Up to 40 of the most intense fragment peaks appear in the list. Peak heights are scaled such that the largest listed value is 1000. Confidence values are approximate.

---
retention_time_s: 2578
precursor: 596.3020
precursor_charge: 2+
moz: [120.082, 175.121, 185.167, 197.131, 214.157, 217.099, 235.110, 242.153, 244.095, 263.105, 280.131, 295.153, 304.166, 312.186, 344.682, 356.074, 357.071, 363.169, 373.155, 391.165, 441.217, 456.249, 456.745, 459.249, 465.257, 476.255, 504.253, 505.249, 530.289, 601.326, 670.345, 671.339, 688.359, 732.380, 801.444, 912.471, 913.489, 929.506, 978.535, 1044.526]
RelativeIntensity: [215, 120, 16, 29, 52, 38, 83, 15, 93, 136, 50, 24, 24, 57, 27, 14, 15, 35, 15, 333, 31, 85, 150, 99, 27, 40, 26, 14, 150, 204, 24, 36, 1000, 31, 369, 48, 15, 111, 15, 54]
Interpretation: FDQISAAFHR
Est. probability: 0.99
Mods: none
Monoisotopic mass: 1190.5833 Da
Error: +5.2 ppm
Explained intensity: 91%
Protein match: Solute carrier family 2, facilitated glucose transporter member 4 (SLC2A4, P14672)
Species: Homo sapiens
Neutral mass: 1190.589 Da
Peak annotations: 120.082: imm. F; 175.121: y1; 214.157: internal QI-CO; 235.110: a2; 242.153: internal QI; 244.095: internal DQ; 263.105: b2; 295.153: y2-NH3; 344.682: y6²⁺; 363.169: a3; 373.155: b3-H2O; 391.165: b3; 456.249: y8-H2O²⁺; 456.745: y8-NH3²⁺; 459.249: y3; 465.257: y8²⁺; 476.255: a4; 504.253: b4; 530.289: y4; 601.326: y5; 670.345: y6-H2O; 671.339: y6-NH3; 688.359: y6; 801.444: y7; 912.471: y8-NH3; 929.506: y8; 1044.526: y9

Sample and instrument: Sample species: Homo sapiens. Fragmentation mode: HCD.